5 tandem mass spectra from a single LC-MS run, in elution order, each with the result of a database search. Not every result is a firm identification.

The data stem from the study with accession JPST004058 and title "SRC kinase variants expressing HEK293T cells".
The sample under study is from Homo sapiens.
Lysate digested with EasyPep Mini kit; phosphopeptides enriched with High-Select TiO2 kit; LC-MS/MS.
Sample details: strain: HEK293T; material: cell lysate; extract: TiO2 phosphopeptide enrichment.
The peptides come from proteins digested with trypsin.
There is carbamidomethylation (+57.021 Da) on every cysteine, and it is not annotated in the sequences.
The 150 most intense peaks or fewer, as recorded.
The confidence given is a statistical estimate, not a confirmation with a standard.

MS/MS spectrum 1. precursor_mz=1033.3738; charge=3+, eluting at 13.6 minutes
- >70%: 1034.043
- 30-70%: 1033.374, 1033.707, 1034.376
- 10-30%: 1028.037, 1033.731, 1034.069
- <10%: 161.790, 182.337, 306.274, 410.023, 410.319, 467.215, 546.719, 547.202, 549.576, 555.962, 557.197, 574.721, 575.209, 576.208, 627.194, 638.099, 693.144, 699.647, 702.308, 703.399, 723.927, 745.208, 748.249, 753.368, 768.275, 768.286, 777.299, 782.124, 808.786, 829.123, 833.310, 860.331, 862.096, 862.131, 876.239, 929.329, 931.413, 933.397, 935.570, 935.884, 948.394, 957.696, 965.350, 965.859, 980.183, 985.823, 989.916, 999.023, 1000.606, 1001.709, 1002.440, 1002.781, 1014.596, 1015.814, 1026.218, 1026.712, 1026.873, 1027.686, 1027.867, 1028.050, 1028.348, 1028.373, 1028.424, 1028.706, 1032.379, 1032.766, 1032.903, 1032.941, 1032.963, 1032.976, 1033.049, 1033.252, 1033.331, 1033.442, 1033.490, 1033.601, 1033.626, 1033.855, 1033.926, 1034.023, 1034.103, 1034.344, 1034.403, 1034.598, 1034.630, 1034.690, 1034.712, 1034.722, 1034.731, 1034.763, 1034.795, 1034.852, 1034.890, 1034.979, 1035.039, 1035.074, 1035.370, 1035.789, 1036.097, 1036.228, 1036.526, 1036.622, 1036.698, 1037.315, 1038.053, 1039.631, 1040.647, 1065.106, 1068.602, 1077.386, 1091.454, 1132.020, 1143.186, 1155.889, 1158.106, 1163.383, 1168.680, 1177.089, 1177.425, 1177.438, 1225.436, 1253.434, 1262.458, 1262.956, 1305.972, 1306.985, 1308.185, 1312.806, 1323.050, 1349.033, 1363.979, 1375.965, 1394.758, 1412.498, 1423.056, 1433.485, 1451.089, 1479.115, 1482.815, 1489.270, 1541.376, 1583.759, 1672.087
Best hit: DSGNNSGDQATEEEEGGY[Phospho]SCGTAESHDSK
Certainty: tentative
What each peak is: 702.31: y6; 931.41: y9; 1091.45: y10; 768.28: y14++; 1262.46: y23++; 1305.97: y24++; 575.21: b6; 1225.44: y22-NH3++; 1253.43: y23-H2O++; 557.20: b6-H2O; 929.33: b10-NH3; 1027.69: parent-NH3+++; 1033.37: parent+++; 1262.96: y23++ M+1

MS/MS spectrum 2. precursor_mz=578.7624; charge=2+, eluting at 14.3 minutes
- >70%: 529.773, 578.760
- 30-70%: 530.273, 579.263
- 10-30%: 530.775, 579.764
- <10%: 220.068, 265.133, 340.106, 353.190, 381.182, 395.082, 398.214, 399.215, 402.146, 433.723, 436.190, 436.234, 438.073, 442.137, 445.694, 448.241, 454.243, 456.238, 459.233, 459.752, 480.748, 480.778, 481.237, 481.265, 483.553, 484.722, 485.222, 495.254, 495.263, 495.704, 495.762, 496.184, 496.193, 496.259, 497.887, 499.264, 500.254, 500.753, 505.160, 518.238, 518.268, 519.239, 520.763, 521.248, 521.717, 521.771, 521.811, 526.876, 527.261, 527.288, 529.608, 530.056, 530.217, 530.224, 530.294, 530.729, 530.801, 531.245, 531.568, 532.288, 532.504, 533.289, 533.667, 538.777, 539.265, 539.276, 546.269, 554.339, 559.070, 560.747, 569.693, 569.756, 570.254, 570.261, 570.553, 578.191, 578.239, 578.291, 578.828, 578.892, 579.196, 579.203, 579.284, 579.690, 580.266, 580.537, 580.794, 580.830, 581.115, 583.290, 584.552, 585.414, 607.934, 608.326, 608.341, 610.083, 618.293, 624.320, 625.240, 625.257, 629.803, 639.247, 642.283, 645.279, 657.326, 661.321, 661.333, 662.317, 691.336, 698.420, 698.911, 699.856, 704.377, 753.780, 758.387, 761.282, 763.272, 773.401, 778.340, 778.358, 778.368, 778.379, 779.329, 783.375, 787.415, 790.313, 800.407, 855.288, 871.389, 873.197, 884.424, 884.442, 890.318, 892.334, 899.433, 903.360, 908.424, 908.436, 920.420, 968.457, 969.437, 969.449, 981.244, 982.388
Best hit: S[Phospho]ATREPPYR
Certainty: firm
What each peak is: 532.29: y4; 661.33: y5; 459.75: y7++; 495.26: y8++; 496.19: b4; 625.24: b5; 800.41: y6-NH3; 398.21: b4-H3PO4; 527.26: b5-H3PO4; 624.32: b6-H3PO4; 884.42: b8-H3PO4; 529.77: parent-H3PO4++; 569.76: parent-H2O++; 578.76: parent++; 495.76: y8++ M+1; 496.26: y8++ M+2; 533.29: y4 M+1; 570.25: parent-H2O++ M+1; 570.26: parent-H2O++ M+1

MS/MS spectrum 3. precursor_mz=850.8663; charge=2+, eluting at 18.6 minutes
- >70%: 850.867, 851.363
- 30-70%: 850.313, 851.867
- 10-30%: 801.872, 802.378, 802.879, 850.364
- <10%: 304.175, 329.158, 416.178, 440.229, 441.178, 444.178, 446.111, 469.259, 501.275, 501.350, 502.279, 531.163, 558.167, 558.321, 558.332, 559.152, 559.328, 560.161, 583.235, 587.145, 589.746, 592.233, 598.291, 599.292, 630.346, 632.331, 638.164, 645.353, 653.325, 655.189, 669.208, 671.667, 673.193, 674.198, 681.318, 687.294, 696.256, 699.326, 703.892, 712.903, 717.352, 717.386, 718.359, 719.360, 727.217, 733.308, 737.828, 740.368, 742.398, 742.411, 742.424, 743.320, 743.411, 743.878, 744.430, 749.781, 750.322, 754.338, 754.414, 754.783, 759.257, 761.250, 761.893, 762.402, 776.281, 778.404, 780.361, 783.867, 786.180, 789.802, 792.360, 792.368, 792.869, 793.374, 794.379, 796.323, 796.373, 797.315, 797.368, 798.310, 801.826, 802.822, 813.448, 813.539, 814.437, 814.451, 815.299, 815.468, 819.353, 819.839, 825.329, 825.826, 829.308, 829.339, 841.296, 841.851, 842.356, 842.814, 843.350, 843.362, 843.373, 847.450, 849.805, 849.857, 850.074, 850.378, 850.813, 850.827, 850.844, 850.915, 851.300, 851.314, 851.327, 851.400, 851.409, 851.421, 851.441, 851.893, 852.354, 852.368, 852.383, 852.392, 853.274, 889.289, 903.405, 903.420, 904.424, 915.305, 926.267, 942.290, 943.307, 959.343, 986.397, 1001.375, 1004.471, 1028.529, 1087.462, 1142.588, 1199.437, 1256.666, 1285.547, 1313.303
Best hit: NSY[Phospho]NNSQAPSPGLGSK
Certainty: fair
Next best: NS[Phospho]YNNSQAPSPGLGSK (speculative)
The doubt is over which residue is modified.
What each peak is under the best match: 558.32: y6; 645.35: y7; 742.41: y8; 813.45: y9; 1028.53: y11; 1142.59: y12; 750.32: y14++; 559.15: b4; 673.19: b5; 959.34: b8; 655.19: b5-H2O; 942.29: b8-NH3; 801.87: parent-H3PO4++; 841.85: parent-H2O++; 850.87: parent++; 444.18: int(NNSQ); 743.41: y8 M+1; 802.38: parent-H3PO4++ M+1; 802.88: parent-H3PO4++ M+2; 814.45: y9 M+1; 842.36: parent-H2O++ M+1

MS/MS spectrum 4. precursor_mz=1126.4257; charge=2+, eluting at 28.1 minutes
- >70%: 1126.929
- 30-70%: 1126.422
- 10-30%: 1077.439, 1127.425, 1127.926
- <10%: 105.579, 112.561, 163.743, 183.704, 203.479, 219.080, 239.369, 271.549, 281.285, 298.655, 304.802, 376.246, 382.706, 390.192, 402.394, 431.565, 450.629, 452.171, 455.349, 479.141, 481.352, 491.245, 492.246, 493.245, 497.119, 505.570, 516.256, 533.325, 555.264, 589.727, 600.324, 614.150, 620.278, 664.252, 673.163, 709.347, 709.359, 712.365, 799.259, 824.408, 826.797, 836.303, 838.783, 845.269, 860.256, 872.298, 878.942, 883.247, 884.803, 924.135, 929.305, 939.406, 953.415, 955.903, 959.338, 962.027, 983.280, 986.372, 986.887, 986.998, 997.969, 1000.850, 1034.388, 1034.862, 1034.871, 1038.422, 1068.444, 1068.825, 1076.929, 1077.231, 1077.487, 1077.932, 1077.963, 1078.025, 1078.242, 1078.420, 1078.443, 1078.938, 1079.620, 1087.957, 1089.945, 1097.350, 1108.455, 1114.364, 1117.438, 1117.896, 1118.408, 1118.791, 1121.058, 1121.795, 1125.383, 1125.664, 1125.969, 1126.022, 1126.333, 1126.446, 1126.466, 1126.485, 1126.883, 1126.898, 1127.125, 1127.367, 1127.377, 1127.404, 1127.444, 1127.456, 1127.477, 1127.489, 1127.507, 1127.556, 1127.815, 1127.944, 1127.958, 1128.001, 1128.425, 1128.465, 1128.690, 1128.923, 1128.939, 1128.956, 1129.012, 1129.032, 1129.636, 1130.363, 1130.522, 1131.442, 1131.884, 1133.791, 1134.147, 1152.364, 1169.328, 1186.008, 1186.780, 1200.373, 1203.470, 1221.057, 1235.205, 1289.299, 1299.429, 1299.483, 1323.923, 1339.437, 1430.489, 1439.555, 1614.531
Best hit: ALTDDS[Phospho]DENEEEDAFTDQK
Certainty: fair
Next best: ALT[Phospho]DDSDENEEEDAFTDQK (speculative)
The doubt is over which residue is modified.
What each peak is under the best match: 390.19: y3; 491.25: y4; 709.35: y6; 953.42: y8; 1299.43: b11; 1614.53: b14; 1152.36: b10-H2O; 1077.44: parent-H3PO4++; 1117.90: parent-NH3++; 1126.42: parent++; 492.25: y4 M+1; 1077.93: parent-H3PO4++ M+1

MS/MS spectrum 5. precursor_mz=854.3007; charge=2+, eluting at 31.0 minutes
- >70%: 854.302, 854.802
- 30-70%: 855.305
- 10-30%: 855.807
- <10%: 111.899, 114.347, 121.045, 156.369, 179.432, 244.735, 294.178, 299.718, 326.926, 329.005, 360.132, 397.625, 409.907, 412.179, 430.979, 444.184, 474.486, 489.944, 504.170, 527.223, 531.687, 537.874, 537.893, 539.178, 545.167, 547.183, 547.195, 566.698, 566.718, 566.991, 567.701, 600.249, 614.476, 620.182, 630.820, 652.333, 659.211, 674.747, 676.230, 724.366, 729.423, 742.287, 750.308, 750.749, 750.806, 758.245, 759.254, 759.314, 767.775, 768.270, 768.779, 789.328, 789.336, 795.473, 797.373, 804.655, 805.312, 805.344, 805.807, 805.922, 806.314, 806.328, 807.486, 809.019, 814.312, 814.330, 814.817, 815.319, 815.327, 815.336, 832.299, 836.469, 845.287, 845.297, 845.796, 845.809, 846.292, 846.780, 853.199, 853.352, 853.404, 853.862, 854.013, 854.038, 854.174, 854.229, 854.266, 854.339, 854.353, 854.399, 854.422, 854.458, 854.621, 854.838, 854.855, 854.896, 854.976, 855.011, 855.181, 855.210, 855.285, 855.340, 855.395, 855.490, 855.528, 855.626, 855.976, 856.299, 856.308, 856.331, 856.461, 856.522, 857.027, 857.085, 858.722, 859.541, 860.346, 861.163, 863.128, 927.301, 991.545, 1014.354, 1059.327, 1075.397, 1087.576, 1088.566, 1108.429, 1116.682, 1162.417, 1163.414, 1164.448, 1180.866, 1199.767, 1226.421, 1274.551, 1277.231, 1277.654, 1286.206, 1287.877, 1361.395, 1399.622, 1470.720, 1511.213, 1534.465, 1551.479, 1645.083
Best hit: [Acetyl]-MWSEGRY[Phospho]EY[Phospho]ER
Certainty: good
What each peak is: 547.20: y3; 676.23: y4; 566.70: y7++; 674.75: y9++; 767.78: y10++; 360.13: b2; 789.34: b6; 659.21: y4-NH3; 1014.35: b7-H2O; 758.25: b10-H2O++; 805.31: parent-H3PO4++; 845.30: parent-H2O++; 854.30: parent++; 768.27: y10++ M+1; 805.81: parent-H3PO4++ M+1; 806.31: parent-H3PO4++ M+2; 845.80: parent-H2O++ M+1; 846.29: parent-H2O++ M+2